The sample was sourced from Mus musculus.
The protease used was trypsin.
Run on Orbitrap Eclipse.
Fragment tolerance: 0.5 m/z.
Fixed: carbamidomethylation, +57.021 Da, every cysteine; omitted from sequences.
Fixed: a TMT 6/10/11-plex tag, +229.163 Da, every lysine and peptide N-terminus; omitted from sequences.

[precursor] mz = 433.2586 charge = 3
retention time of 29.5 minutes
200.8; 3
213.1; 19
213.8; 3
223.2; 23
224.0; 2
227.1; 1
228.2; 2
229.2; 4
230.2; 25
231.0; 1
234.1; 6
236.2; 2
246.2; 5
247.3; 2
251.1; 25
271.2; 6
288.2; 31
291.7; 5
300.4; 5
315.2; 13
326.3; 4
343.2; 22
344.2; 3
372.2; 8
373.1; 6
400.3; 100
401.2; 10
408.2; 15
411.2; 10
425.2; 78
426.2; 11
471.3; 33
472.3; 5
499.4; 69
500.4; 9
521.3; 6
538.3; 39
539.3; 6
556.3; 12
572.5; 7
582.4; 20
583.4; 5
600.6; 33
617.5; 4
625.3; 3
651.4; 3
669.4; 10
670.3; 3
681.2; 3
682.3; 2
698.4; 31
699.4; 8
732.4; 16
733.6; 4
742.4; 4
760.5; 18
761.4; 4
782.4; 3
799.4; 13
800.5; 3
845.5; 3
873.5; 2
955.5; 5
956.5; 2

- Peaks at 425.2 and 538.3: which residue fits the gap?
  A gap of 113.1 fits leucine or isoleucine (L/I), residue mass 113.1.

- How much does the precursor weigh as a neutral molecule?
  From (m/z − 1.00728) × 3 we get 1296.754 Da.

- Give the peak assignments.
  288.2: y2 +IR
425.2: y3 +H
213.1: y3²⁺
538.3: y4 +I
698.4: y5 +C
799.4: y6 +T
955.5: y8 +GV
343.2: b1 +L
499.4: b3 +GV
760.5: b5 +TC
873.5: b6 +I
271.2: y2-NH3
408.2: y3-NH3
782.4: y6-NH3
582.4: b4-H2O
291.7: b4-H2O²⁺
742.4: b5-H2O
315.2: a1
471.3: a3
732.4: a5
400.3: b2 or y6²⁺
426.2: y3+i
500.4: b3+i
539.3: y4+i
583.4: b4-H2O+i
699.4: y5+i
761.4: b5+i
800.5: y6+i
956.5: y8+i

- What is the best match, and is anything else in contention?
  LGVTCIHIR [0.99]

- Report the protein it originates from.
  Magnesium-dependent phosphatase 1 (Mdp1, Q9D967), residues 134 to 142.

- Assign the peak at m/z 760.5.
  The peak at m/z 760.5 belongs to b5, i.e. the first 5 residues (LGVTC), charge 1+.

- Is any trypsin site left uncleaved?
  There are none.

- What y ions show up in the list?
  y2, y3, y4, y5, y6 and y8.